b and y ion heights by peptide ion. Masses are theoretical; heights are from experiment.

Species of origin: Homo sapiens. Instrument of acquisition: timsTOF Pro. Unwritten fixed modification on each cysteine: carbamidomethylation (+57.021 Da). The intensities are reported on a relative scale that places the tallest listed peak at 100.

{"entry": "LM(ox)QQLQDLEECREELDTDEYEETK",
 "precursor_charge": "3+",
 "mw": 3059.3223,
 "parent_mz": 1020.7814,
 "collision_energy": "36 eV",
 "ions": [[248.16, 94, "y(2)"], [261.13, 88, "b(2)"], [517.24, 82, "b(4)"], [758.39, 59, "b(6)"], [798.35, 21, "y(6)"], [1023.96, 17, "b(16)^2"], [1216.01, 100, "y(19)^2"], [1272.55, 80, "y(20)^2"]]}

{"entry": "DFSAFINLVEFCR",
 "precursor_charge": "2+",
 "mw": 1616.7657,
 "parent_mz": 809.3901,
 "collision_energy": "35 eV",
 "ions": [[263.10, 23, "b(2)"], [335.15, 23, "y(2)"], [350.13, 25, "b(3)"], [421.17, 37, "b(4)"], [482.22, 21, "y(3)"], [568.24, 53, "b(5)"], [611.26, 100, "y(4)"], [681.32, 22, "b(6)"], [710.33, 76, "y(5)"], [795.37, 12, "b(7)"], [823.41, 33, "y(6)"], [908.45, 21, "b(8)"], [937.46, 68, "y(7)"], [1007.52, 5, "b(9)"], [1050.54, 38, "y(8)"], [1197.61, 26, "y(9)"], [1268.65, 5, "y(10)"], [1355.68, 8, "y(11)"]]}

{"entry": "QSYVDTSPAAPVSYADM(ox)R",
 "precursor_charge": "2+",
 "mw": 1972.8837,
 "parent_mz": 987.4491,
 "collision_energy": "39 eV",
 "ions": [[322.15, 100, "y(2)"], [379.16, 66, "b(3)"], [437.18, 48, "y(3)"], [478.23, 89, "b(4)"], [508.22, 34, "y(4)"], [593.26, 40, "b(5)"], [671.28, 79, "y(5)"], [694.30, 70, "b(6)"], [758.31, 44, "y(6)"], [781.34, 68, "b(7)"], [954.43, 62, "y(8)"], [1020.46, 60, "b(10)"], [1025.47, 24, "y(9)"], [1193.56, 38, "y(11)"], [1216.58, 45, "b(12)"], [1381.64, 58, "y(13)"]]}

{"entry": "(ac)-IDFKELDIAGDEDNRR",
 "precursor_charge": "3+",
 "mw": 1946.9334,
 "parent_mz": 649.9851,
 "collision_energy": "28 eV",
 "ions": [[338.17, 48, "b(5)^2"], [402.68, 41, "y(6)^2"], [523.25, 100, "y(9)^2"], [580.77, 45, "y(10)^2"], [637.31, 67, "y(11)^2"], [675.33, 69, "b(5)"], [788.42, 36, "b(6)"], [804.36, 45, "y(6)"], [809.37, 28, "b(14)^2"], [903.45, 66, "b(7)"], [1045.50, 38, "y(9)"], [1160.53, 46, "y(10)"], [1273.61, 28, "y(11)"]]}

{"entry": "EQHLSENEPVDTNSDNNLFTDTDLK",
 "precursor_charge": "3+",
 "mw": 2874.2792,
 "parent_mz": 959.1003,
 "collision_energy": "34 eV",
 "ions": [[476.27, 22, "y(4)"], [532.74, 63, "b(9)^2"], [639.78, 60, "b(11)^2"], [692.35, 55, "y(6)"], [724.33, 40, "b(6)"], [747.33, 62, "b(13)^2"], [790.84, 63, "b(14)^2"], [839.41, 60, "y(7)"], [952.50, 100, "y(8)"], [962.40, 24, "b(17)^2"], [967.41, 65, "b(8)"], [1092.48, 82, "b(19)^2"], [1163.53, 35, "b(10)"], [1180.58, 50, "y(10)"]]}

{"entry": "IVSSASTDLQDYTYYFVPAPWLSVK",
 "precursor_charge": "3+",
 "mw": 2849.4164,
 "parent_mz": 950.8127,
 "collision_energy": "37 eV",
 "ions": [[300.19, 38, "b(3)"], [333.21, 30, "y(3)"], [365.22, 31, "y(6)^2"], [446.30, 12, "y(4)"], [449.26, 48, "y(8)^2"], [458.26, 24, "b(5)"], [498.80, 27, "y(9)^2"], [545.29, 18, "b(6)"], [646.34, 13, "b(7)"], [729.43, 37, "y(6)"], [761.37, 13, "b(8)"], [800.47, 26, "y(7)"], [874.45, 17, "b(9)"], [897.52, 100, "y(8)"], [996.59, 17, "y(9)"], [1002.51, 10, "b(10)"], [1117.54, 13, "b(11)"], [1143.66, 20, "y(10)"], [1280.60, 19, "b(12)"], [1544.71, 3, "b(14)"]]}

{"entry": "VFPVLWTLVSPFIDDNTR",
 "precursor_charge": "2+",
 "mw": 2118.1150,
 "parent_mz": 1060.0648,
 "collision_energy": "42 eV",
 "ions": [[247.14, 42, "b(2)"], [556.35, 39, "b(5)"], [620.26, 17, "y(5)"], [742.43, 38, "b(6)"], [843.48, 32, "b(7)"], [956.56, 11, "b(8)"], [977.47, 26, "y(8)"], [1055.63, 6, "b(9)"], [1064.50, 100, "y(9)"], [1142.66, 59, "b(10)"], [1377.70, 33, "y(12)"]]}

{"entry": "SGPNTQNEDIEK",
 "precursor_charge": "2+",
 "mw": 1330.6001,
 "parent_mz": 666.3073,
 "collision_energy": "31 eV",
 "ions": [[276.16, 100, "y(2)"], [356.16, 53, "b(4)"], [389.24, 59, "y(3)"], [457.20, 82, "b(5)"], [504.27, 80, "y(4)"], [585.26, 71, "b(6)"], [633.31, 71, "y(5)"], [747.35, 72, "y(6)"], [875.41, 47, "y(7)"], [943.38, 40, "b(9)"], [976.46, 40, "y(8)"], [1056.46, 15, "b(10)"], [1090.50, 49, "y(9)"], [1187.55, 42, "y(10)"]]}

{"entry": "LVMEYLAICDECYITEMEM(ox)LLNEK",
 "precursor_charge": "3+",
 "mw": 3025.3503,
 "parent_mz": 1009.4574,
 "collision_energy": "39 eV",
 "ions": [[276.16, 47, "y(2)"], [390.20, 78, "y(3)"], [473.24, 58, "b(4)"], [503.28, 59, "y(4)"], [616.37, 64, "y(5)"], [636.31, 27, "b(5)"], [749.39, 23, "b(6)"], [763.40, 100, "y(6)"], [820.43, 57, "b(7)"], [845.38, 51, "y(13)^2"], [892.44, 37, "y(7)"], [933.51, 51, "b(8)"], [1023.48, 6, "y(8)"], [1047.43, 31, "y(16)^2"], [1103.97, 46, "y(17)^2"], [1139.49, 18, "y(18)^2"], [1689.75, 15, "y(13)"]]}

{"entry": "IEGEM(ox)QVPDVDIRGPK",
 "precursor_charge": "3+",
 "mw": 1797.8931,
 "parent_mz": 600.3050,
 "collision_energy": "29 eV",
 "ions": [[243.13, 24, "b(2)"], [285.69, 3, "y(5)^2"], [300.16, 28, "b(3)"], [301.19, 32, "y(3)"], [392.74, 100, "y(7)^2"], [429.20, 32, "b(4)"], [457.29, 14, "y(4)"], [498.78, 22, "y(9)^2"], [548.31, 21, "y(10)^2"], [570.37, 18, "y(5)"], [576.23, 30, "b(5)"], [612.34, 23, "y(11)^2"], [685.40, 9, "y(6)"], [685.86, 18, "y(12)^2"], [704.29, 29, "b(6)"], [750.38, 21, "y(13)^2"], [778.89, 78, "y(14)^2"], [784.47, 32, "y(7)"], [803.36, 42, "b(7)"], [826.90, 28, "b(15)^2"], [843.41, 43, "y(15)^2"], [899.49, 55, "y(8)"], [996.55, 65, "y(9)"], [1095.62, 30, "y(10)"], [1223.67, 28, "y(11)"]]}